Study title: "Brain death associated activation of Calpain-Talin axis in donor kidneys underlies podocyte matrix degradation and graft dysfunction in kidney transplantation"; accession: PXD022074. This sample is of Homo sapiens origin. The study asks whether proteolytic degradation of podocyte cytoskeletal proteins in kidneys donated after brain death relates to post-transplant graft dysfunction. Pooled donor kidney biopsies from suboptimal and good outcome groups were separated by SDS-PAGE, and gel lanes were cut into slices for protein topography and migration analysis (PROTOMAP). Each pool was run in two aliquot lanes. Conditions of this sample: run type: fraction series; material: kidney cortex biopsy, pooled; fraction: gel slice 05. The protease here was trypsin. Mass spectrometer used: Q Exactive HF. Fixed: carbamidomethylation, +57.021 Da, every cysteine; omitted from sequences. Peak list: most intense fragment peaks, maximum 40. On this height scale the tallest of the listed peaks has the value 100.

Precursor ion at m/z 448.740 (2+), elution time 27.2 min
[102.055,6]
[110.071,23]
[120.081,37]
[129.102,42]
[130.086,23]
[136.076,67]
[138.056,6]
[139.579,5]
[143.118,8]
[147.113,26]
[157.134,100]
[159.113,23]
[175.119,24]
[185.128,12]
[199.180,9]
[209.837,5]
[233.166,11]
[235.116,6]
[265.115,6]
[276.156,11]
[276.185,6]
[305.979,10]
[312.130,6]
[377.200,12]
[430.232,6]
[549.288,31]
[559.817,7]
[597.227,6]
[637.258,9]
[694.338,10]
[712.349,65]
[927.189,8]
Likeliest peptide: ALYTATEK
Match confidence: 0.99
Matched intensity: 65% | Bond coverage: 5 of 7 | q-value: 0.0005 | Taxon: Homo sapiens | Stretches of unproven order: A1-L2, T4-A5
Fragment assignments:
[102.055,6] imm. E
[110.071,23] ?
[120.081,37] ?
[129.102,42] y1-H2O
[130.086,23] y1-NH3
[136.076,67] imm. Y
[138.056,6] ?
[139.579,5] ?
[143.118,8] ?
[147.113,26] y1
[157.134,100] a2
[159.113,23] ?
[175.119,24] ?
[185.128,12] b2
[199.180,9] ?
[209.837,5] ?
[233.166,11] ?
[235.116,6] ?
[265.115,6] ?
[276.156,11] y2
[276.185,6] ?
[305.979,10] ?
[312.130,6] ?
[377.200,12] y3
[430.232,6] y4-H2O
[549.288,31] y5
[559.817,7] ?
[597.227,6] ?
[637.258,9] ?
[694.338,10] y6-H2O
[712.349,65] y6
[927.189,8] ?